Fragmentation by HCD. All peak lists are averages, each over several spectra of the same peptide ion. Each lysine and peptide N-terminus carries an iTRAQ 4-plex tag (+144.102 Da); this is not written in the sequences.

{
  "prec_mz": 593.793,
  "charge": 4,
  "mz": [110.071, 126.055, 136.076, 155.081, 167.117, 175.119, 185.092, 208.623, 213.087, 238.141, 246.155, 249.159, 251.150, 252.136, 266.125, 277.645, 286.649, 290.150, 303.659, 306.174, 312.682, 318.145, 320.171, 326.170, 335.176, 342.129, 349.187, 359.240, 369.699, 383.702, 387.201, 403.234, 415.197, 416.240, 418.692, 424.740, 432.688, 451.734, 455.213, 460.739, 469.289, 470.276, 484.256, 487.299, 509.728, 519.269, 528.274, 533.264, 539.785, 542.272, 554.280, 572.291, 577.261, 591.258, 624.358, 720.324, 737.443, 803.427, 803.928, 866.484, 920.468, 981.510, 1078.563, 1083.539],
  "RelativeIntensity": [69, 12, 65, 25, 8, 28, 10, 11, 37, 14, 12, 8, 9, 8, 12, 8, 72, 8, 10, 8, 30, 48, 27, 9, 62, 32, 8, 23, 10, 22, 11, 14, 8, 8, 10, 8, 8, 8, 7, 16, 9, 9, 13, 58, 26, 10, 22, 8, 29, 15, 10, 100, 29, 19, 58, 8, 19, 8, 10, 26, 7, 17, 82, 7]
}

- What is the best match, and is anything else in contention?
  DRSS[+79.9663]PPPGYIPDELHQIAR
How sure: 0.90
Other candidates: DRS[+79.9663]SPPPGYIPDELHQIAR (0.05)
Too few site-determining ions to place the modification firmly.

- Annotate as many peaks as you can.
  {"110.071": "immonium H", "136.076": "immonium Y", "155.081": "int. PG", "175.119": "y1", "185.092": "int. PD-CO", "208.623": "b2(2+)", "213.087": "int. PD", "246.155": "y2", "251.150": "int. LH", "252.136": "b3(2+)", "266.125": "int. HQ", "286.649": "b4-H3PO4(2+)", "312.682": "y5(2+)", "318.145": "int. PGY", "326.170": "int. IPD", "335.176": "b5-H3PO4(2+)", "342.129": "int. PDE", "349.187": "int. PPPG", "359.240": "y3", "383.702": "b6-H3PO4(2+)", "415.197": "int. PPGY", "416.240": "b2", "424.740": "y7-H2O(2+)", "432.688": "b6(2+)", "455.213": "int. IPDE", "460.739": "b8-H3PO4(2+)", "469.289": "y4-H2O", "470.276": "y4-NH3", "487.299": "y4", "509.728": "b8(2+)", "528.274": "int. PPGYI", "539.785": "y9(2+)", "542.272": "b9-H3PO4(2+)", "572.291": "b4-H3PO4", "591.258": "b9(2+)", "624.358": "y5", "720.324": "int. PDELHQ", "737.443": "y6", "803.427": "y14(2+)", "803.928": "y14(2+) M+1", "866.484": "y7", "920.468": "b8-H3PO4", "981.510": "y8", "1078.563": "y9", "1083.539": "b9-H3PO4"}

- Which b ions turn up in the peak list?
  b2, b3, b6, b8 and b9.

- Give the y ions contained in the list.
  y1, y2, y3, y4, y5, y6, y7, y8, y9 and y14.

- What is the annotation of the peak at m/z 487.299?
  The peak at m/z 487.299 comes from y4, that is, the last 4 residues (QIAR), charge 1+.